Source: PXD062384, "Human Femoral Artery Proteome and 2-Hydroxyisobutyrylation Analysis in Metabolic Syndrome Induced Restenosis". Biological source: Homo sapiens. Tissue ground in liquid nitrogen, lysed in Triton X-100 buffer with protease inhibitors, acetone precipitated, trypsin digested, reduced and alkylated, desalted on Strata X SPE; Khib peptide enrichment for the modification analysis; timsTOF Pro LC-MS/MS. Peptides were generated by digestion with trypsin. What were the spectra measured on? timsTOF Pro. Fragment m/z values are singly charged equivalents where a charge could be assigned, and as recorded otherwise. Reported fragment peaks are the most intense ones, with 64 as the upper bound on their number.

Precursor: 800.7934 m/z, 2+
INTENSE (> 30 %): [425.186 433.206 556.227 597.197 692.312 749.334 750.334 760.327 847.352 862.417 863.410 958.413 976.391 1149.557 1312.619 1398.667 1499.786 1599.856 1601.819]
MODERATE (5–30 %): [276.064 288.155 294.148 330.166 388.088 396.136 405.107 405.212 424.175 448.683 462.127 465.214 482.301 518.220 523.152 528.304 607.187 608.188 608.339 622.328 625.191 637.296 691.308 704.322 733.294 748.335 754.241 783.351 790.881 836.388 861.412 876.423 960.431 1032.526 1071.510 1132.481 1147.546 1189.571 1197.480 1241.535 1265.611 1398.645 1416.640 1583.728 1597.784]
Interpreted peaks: y2 at 294.148; y3 at 425.186; y4 at 556.227; y6 at 760.327; y7 at 847.352; y7 2+ at 424.175; y8 at 976.391; b2 at 276.064; b3 at 405.107; b4 at 462.127; b5 at 625.191; b6 at 754.241; y7-CH4SO at 783.351; y10-CH4SO at 1132.481; b5-H2O at 607.187; a5 at 597.197
Top hit: C(+57.02)DEGYESGFMMM(+15.99)K
Estimated probability: 0.90
Also possible: C(+57.02)DEGYESGFMM(+15.99)MK 0.10
Same sequence; the site is what is uncertain.
Mods: carbamidomethylation on C1 and oxidation on M12; Monoisotopic mass: 1599.5714 Da; Explained intensity: 27%; From protein: Fibrillin-1 (FBN1, P35555); Organism: Homo sapiens; Measured neutral mass: 1599.572 Da; Order not fixed by the main ion series: C1-D2, G8-F9, M12-K13